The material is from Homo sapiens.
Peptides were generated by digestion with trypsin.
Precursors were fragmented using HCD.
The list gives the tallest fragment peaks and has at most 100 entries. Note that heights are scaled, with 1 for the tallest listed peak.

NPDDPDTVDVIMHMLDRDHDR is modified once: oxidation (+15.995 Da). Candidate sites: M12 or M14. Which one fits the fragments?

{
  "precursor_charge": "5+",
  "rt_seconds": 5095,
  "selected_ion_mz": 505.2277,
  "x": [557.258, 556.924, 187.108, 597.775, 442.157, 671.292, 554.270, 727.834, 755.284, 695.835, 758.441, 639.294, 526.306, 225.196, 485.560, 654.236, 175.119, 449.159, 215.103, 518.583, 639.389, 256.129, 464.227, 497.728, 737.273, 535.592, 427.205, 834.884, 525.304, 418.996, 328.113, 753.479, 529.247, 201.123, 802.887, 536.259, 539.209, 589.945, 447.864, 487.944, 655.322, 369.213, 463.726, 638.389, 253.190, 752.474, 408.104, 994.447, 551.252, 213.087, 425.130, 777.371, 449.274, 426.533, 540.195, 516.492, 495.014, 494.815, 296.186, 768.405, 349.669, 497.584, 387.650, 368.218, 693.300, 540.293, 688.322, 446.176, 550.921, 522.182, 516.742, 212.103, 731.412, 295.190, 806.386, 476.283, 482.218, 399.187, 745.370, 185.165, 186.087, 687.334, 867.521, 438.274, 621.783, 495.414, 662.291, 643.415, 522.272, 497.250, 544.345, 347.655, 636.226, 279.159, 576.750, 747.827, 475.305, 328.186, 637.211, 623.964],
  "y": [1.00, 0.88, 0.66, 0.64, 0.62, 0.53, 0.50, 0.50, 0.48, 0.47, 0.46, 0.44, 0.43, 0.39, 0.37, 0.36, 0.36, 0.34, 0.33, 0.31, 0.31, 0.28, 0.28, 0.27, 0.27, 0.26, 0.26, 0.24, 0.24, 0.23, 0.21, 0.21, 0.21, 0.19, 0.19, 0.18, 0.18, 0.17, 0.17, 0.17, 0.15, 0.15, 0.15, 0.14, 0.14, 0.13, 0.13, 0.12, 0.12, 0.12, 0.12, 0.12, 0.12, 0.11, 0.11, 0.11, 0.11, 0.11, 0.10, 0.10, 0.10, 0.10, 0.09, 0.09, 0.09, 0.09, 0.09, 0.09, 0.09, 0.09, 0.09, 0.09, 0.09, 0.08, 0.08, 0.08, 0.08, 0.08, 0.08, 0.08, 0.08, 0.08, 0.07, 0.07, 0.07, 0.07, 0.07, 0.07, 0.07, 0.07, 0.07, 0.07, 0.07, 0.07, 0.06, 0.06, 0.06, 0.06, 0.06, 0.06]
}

The observation of y8++ at 529.247 and y9++ at 597.775 is consistent with M12 and inconsistent with M14. M12 is the site: NPDDPDTVDVIM(ox)HMLDRDHDR.

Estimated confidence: 95%
Fragment annotation: 175.119: y1+, 212.103: b2+, 328.113: internal PDD, 328.186: internal DVI, 349.669: y5++, 425.130: b4-NH3+, 427.205: y3+, 442.157: b4+, 447.864: y10+++, 463.726: y7++, 485.560: y11+++, 497.250: internal VIM(ox)H, 518.583: y12+++, 522.182: b5-NH3+, 529.247: y8++, 539.209: b5+, 540.195: internal PDDPD, 556.924: y13+++, 557.258: y13+++ 13C, 589.945: y14+++, 597.775: y9++, 636.226: b6-H2O+, 637.211: b6-NH3+, 639.294: y10-CH4SO++, 654.236: b6+, 662.291: y10-H2O++, 671.292: y10++, 695.835: y11-CH4SO++, 727.834: y11++, 737.273: b7-H2O+, 745.370: y12-CH4SO++, 755.284: b7+, 777.371: y12++, 802.887: y13-CH4SO++, 834.884: y13++